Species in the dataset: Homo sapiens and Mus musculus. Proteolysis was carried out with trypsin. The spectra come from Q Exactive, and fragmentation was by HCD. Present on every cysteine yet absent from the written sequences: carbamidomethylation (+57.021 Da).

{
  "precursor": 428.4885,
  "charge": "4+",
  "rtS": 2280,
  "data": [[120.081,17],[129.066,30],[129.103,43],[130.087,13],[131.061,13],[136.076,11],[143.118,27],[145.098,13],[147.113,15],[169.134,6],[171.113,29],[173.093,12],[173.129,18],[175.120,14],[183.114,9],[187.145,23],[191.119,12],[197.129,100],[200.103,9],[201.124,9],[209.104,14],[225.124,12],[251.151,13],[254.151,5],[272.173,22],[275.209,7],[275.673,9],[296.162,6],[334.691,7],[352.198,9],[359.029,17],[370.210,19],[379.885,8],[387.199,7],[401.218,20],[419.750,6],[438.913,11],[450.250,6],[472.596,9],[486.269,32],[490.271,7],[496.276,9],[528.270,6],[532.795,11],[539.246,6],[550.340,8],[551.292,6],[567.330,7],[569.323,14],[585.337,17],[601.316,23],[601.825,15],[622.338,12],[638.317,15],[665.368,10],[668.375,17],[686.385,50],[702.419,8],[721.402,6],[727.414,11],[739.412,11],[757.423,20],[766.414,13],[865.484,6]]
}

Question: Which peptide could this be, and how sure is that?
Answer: (pyro)-QIATLHAQVTDM(ox)KKK
ID confidence: confident, 99%

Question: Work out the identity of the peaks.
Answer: 147.11 is y1 +K, 275.21 is y2 +K, 550.34 is y4 +M(ox)K, 275.67 is y4 2+, 665.37 is y5 +D, 766.41 is y6 +T, 865.48 is y7 +V, 532.80 is y9 2+ +AQ, 401.22 is y10 3+ +H, 438.91 is y11 3+ +L, 472.60 is y12 3+ +T, 496.28 is y13 3+ +A, 225.12 is b2 +(pyro)-QI, 296.16 is b3 +A, 129.10 is y1-H2O, 130.09 is y1-NH3, 702.42 is y6-CH4SO, 197.13 is a2, 352.20 is internal-TLH, 450.25 is internal-LHAQ

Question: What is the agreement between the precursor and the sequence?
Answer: Calculated m/z: 428.4856; error: +6.7 ppm.